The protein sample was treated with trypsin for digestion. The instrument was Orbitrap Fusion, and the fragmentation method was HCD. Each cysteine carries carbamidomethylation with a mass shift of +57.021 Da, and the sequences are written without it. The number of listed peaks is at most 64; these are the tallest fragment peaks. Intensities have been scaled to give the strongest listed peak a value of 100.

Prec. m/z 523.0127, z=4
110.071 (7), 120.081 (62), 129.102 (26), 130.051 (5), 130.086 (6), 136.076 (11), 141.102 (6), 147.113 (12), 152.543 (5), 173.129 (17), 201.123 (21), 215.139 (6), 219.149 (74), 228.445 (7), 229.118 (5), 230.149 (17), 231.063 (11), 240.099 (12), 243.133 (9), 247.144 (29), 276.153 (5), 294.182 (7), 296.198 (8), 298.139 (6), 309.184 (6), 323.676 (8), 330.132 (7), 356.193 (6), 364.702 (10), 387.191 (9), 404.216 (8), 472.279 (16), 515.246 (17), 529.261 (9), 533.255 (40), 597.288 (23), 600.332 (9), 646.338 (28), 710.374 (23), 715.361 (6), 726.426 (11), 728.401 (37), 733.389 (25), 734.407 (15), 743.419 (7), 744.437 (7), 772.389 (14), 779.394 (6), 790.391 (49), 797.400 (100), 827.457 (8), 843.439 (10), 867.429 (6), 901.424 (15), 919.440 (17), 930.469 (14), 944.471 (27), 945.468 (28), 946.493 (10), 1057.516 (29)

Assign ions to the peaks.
{"y1": 147.113, "y2": 276.153, "y3": 404.216, "y4": 533.255, "y5": 646.338, "y5^2": 323.676, "y7": 790.391, "y8": 919.440, "b2": 230.149, "b4": 472.279, "b5": 600.332, "b6": 728.401, "b6^2": 364.702, "b7": 827.457, "b9": 1057.516, "b9^2": 529.261, "y1-H2O": 129.102, "y1-NH3": 130.086, "y3-NH3": 387.191, "y4-H2O": 515.246, "y6-H2O": 715.361, "y7-H2O": 772.389, "y8-H2O": 901.424, "b6-H2O": 710.374, "b6-NH3^2": 356.193, "int VDD": 330.132}

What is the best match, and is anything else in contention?
TKLEQQVDDLEGSLEQEK (prob. 99%)

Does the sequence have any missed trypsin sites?
It contains 1, located after K2.

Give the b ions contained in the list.
b2, b4, b5, b6, b7 and b9.

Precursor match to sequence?
theoretical_mz=523.0128; error=-0.3 ppm.